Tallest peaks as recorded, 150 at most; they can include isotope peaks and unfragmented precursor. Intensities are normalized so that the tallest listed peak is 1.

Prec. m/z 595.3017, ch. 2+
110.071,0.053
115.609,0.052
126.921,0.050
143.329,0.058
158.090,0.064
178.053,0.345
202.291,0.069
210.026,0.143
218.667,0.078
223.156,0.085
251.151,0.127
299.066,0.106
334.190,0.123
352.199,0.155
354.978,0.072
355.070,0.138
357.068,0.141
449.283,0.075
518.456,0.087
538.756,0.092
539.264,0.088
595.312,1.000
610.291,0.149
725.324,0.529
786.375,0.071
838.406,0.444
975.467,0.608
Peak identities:
- 110.071: Imm-H
- 158.090: y1-NH3
- 223.156: internal HL-CO
- 251.151: internal HL
- 334.190: b3-H2O
- 352.199: b3
- 538.756: y9++
- 610.291: y5
- 725.324: y6
- 838.406: y7
- 975.467: y8
Likeliest peptide: LTHLDASYNR (prob. 99%)
PTMs: none
Elemental formula: C51H80N16O17
Error: +0.1 ppm
Bonds covered: 5 of 9
Residues whose order the peaks leave open: A6-R10

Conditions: Biological source: Drosophila melanogaster. The study identifies proteins that bind Vha68-3 in Drosophila S2 cells. HA-tagged Vha68-3 was expressed and immunoprecipitated with anti-HA beads, and bound proteins were identified by label-free LC-MS/MS and compared with a control immunoprecipitation. HA-tag immunoprecipitation from transfected S2 cells; SDS-PAGE, in-gel trypsin digestion, StageTip desalting; Easy-nLC 1200 C18 nanoLC, Orbitrap Fusion Lumos DDA with HCD; label-free quantification. The digest was prepared with trypsin. Data acquired on Orbitrap Fusion Lumos. Where isotope peaks gave a fragment's charge, it was converted to its singly charged m/z.